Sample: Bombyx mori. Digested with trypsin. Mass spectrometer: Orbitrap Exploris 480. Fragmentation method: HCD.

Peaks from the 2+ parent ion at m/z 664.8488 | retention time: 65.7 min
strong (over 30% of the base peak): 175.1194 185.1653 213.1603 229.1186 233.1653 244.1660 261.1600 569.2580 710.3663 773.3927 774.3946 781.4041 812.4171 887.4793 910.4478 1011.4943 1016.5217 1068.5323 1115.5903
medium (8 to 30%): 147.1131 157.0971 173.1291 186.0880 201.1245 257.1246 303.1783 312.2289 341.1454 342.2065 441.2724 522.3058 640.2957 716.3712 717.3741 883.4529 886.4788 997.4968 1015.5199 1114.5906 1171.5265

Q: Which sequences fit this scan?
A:
- FLANAPENIDPK (0.99)

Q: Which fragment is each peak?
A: y1 147.1131, y2 244.1660, y7 812.4171, y8 883.4529, y9 997.4968, y10 1068.5323, b2 261.1600, a2 233.1653, internal-ANA 257.1246, internal-PEN 341.1454, internal-PENID 569.2580
Further peaks fit a co-eluting peptide: VIVEIGGQVEQR, charge 2, m/z 663.87; its peaks: y1 175.1194, b2 213.1603, y2 303.1783, b3 312.2289, b4 441.2724, y6 716.3712, y7 773.3927, y8 886.4788, y9 1015.5199, y10 1114.5906